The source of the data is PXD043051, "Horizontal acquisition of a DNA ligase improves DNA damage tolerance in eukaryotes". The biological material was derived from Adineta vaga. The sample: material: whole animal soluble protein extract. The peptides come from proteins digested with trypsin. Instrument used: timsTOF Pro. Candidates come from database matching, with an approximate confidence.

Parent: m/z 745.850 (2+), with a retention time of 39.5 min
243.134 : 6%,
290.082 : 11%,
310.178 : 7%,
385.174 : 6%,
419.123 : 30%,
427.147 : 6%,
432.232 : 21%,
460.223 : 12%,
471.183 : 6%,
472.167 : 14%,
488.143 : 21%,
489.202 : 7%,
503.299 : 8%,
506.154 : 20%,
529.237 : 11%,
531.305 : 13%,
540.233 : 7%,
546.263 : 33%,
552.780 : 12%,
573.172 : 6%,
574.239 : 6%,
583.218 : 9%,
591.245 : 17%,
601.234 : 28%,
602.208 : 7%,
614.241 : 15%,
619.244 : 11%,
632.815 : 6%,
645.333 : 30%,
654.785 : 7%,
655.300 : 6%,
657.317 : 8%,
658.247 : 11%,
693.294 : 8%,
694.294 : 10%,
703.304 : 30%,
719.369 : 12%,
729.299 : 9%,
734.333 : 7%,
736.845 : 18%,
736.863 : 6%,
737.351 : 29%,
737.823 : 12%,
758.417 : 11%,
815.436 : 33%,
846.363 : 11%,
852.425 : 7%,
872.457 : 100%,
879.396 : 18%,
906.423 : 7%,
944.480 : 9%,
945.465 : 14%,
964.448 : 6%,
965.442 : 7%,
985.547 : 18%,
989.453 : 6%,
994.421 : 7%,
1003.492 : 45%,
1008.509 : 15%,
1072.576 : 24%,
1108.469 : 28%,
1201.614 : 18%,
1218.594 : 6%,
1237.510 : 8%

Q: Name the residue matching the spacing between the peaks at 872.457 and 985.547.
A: The difference is 113.090, which corresponds to leucine or isoleucine (L/I), residue mass 113.084.

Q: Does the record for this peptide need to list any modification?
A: Yes, carbamidomethylation on C1.

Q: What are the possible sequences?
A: C[Carbamidomethyl]EESLGGLVNEQR
Match probability: 99%

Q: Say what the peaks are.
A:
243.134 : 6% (unassigned),
290.082 : 11% (b2),
310.178 : 7% (unassigned),
385.174 : 6% (unassigned),
419.123 : 30% (b3),
427.147 : 6% (unassigned),
432.232 : 21% (unassigned),
460.223 : 12% (unassigned),
471.183 : 6% (unassigned),
472.167 : 14% (unassigned),
488.143 : 21% (b4-18),
489.202 : 7% (unassigned),
503.299 : 8% (unassigned),
506.154 : 20% (b4),
529.237 : 11% (y4-17),
531.305 : 13% (unassigned),
540.233 : 7% (unassigned),
546.263 : 33% (y4),
552.780 : 12% (unassigned),
573.172 : 6% (unassigned),
574.239 : 6% (unassigned),
583.218 : 9% (unassigned),
591.245 : 17% (a5),
601.234 : 28% (b5-18),
602.208 : 7% (unassigned),
614.241 : 15% (unassigned),
619.244 : 11% (b5),
632.815 : 6% (unassigned),
645.333 : 30% (y5),
654.785 : 7% (unassigned),
655.300 : 6% (unassigned),
657.317 : 8% (y12-17^2+),
658.247 : 11% (b6-18),
693.294 : 8% (unassigned),
694.294 : 10% (unassigned),
703.304 : 30% (unassigned),
719.369 : 12% (unassigned),
729.299 : 9% (unassigned),
734.333 : 7% (unassigned),
736.845 : 18% (precursor-18^2+),
736.863 : 6% (unassigned),
737.351 : 29% (precursor-18^2+ M+1),
737.823 : 12% (unassigned),
758.417 : 11% (y6),
815.436 : 33% (y7),
846.363 : 11% (b8),
852.425 : 7% (unassigned),
872.457 : 100% (y8),
879.396 : 18% (unassigned),
906.423 : 7% (unassigned),
944.480 : 9% (unassigned),
945.465 : 14% (unassigned),
964.448 : 6% (unassigned),
965.442 : 7% (unassigned),
985.547 : 18% (y9),
989.453 : 6% (unassigned),
994.421 : 7% (unassigned),
1003.492 : 45% (unassigned),
1008.509 : 15% (unassigned),
1072.576 : 24% (y10),
1108.469 : 28% (unassigned),
1201.614 : 18% (y11),
1218.594 : 6% (unassigned),
1237.510 : 8% (unassigned)
Probable co-eluting peptide: SPAENDC[Carbamidomethyl]GMVAWR/2 at m/z 746.82, with b4 385.174, y3 432.232, y4 531.305, b6 614.241, y6 719.369, y7 879.396, y8 994.421, y9 1108.469, y10 1237.510